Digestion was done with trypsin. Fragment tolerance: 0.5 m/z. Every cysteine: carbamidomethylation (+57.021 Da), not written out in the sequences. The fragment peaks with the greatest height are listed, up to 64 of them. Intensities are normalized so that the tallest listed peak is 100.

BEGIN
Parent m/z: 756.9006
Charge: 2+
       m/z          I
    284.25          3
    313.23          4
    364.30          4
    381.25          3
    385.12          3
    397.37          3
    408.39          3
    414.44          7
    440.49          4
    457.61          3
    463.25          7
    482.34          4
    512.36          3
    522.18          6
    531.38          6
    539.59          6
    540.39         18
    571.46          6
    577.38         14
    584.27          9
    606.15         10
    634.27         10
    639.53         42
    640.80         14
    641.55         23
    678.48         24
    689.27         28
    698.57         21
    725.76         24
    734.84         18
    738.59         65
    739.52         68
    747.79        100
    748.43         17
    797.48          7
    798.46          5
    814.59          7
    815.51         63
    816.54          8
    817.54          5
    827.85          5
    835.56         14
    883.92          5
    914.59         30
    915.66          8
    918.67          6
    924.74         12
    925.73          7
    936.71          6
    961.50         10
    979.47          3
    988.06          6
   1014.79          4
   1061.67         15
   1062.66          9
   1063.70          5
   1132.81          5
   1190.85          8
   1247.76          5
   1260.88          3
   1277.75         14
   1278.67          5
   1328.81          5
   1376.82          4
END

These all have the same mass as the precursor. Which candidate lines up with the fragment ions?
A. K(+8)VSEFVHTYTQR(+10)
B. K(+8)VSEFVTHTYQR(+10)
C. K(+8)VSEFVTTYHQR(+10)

Pick A, K(+8)VSEFVHTYTQR(+10). Matching b and y ions: 19 for A, 16 for B and 15 for C.

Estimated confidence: near certain
Peak annotations:
y2: 313.23
y3-NH3: 397.37
y6++: 408.39
y3: 414.44
y8++: 531.38
a5: 571.46
y4: 577.38
y10++: 639.53
y5: 678.48
y11++: 689.27
b6: 698.57
parent-H2O++: 747.79
y6-H2O: 797.48
y6: 815.51
y6 13C: 816.54
b7: 835.56
y7: 914.59
y7 13C: 915.66
b8-H2O: 918.67
b8: 936.71
y8: 1061.67
y8 13C: 1062.66
y9: 1190.85
y10: 1277.75
y10 13C: 1278.67
b11: 1328.81
y11: 1376.82